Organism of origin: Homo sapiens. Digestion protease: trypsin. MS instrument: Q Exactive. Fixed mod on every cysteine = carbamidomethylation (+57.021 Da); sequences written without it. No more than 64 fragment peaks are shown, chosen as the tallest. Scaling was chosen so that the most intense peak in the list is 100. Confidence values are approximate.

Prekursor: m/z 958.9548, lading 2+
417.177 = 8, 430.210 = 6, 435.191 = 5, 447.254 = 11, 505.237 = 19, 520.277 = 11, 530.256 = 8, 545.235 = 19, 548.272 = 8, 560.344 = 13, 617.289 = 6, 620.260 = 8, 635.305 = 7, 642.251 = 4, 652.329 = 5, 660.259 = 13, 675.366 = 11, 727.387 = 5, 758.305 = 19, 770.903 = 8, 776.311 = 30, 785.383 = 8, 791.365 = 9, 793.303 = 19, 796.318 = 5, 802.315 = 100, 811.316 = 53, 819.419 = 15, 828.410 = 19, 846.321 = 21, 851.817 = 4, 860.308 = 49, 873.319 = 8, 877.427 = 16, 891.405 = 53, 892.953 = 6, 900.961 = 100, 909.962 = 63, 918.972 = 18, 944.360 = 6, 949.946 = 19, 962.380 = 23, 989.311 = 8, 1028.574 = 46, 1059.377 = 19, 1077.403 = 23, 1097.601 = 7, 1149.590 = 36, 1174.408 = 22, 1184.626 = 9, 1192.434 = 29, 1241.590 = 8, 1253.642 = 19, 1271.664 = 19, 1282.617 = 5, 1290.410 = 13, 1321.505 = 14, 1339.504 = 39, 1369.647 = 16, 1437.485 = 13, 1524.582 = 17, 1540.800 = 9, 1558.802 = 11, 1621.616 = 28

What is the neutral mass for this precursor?
The m/z less the proton mass (1.00728), all multiplied by 2, is 1915.895 Da.

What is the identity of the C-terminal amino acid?
That is lysine (K).

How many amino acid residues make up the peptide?
Peptide length = 17 residues.

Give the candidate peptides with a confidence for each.
1. YPSSISSS[Phospho]PQKDLTQAK (confidence 0.95)

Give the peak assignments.
447.25 y4 | 560.34 y5 | 675.37 y6 | 1028.57 y9 | 1282.62 y11 | 1369.65 y12 | 785.38 y14(2+) | 877.43 y16(2+) | 435.19 b4 | 548.27 b5 | 635.31 b6 | 1097.60 y10-H3PO4 | 1184.63 y11-H3PO4 | 1271.66 y12-H3PO4 | 1558.80 y15-H3PO4 | 417.18 b4-H2O | 530.26 b5-H2O | 617.29 b6-H2O | 791.37 b8-H3PO4 | 520.28 a5 | 909.96 parent-H3PO4(2+) | 949.95 parent-H2O(2+)

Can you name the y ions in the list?
y4, y5, y6, y9, y11, y12, y14 and y16.

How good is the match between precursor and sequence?
We calculate m/z 958.9537, so the error is +1.2 ppm.